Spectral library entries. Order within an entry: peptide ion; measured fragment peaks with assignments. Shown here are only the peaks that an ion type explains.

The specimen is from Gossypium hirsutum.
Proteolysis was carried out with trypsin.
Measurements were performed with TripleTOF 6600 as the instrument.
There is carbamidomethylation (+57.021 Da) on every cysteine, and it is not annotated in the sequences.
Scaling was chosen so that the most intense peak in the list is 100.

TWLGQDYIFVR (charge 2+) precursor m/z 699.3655
288.133 100 b2+
401.211 17 b3+
421.251 19 y3+
697.402 20 y5+
812.421 22 y6+
940.507 18 y7+
997.502 73 y8+
1110.595 82 y9+
1397.708 44 parent+
ID confidence: firm, 99%

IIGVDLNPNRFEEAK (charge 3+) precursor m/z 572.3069
199.180 20 a2+
218.149 1 y2+
227.175 8 b2+
990.506 1 y8+
1217.643 2 y10+
1332.658 3 y11+
1431.734 1 y12+
1488.753 100 y13+
1601.839 11 y14+
ID confidence: firm, 99%

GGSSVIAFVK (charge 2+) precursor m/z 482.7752
147.110 11 y1+
246.176 6 y2+
271.106 8 b4-H2O+
370.175 11 b5-H2O+
388.180 13 b5+
393.243 9 y3+
425.760 16 y8++
577.373 100 y5+
676.444 57 y6+
701.364 8 b8-H2O+
763.468 66 y7+
818.427 9 b9+
832.488 20 y8-H2O+
850.492 22 y8+
ID confidence: firm, 99%